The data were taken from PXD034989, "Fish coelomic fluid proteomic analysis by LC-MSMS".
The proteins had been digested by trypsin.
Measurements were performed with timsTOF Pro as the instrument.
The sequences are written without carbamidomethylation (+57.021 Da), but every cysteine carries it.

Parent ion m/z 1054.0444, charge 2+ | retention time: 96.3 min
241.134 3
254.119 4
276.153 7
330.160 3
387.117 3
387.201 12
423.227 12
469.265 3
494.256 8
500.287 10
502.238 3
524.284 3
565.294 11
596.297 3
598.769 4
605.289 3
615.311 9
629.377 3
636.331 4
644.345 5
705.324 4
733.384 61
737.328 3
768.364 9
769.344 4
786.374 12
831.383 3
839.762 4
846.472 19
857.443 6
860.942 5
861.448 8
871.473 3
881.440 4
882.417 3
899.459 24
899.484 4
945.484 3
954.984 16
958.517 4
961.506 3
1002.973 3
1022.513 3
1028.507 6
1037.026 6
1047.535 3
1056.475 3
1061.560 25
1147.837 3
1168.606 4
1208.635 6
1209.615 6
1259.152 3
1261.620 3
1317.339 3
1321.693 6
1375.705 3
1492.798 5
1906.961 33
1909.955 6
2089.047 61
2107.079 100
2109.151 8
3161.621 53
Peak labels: 2107.079 p+; 733.384 y7+; 1906.961 y17+; 1061.560 y10+; 899.459 b8+; 846.472 y8+; 786.374 b7+; 423.227 y3+; 387.201 b3+; 565.294 y5+; 500.287 b4+; 615.311 b5+; 768.364 b7-H2O+; 861.448 y16++ isotope; 494.256 y4+; 276.153 y2+; 1208.635 y11+; 1321.693 y12+; 1028.507 b9-H2O+; 860.942 y16++; 1492.798 y14+; 881.440 b8-H2O+; 636.331 y6+; 769.344 b7-NH3+; 945.484 y17-NH3++; 1261.620 b11+; 596.297 y11-NH3++
Rank 1: SLWLDGNLFTNLPAAAFEK
Estimated probability: 0.99
Chemical formula: C99H147N23O28
Calculated monoisotopic mass: 2106.0786 Da
Mass error: -2.1 ppm
Share of listed intensity explained: 62%
Bonds covered: 14 of 18
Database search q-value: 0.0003
Precursor neutral mass: 2106.074 Da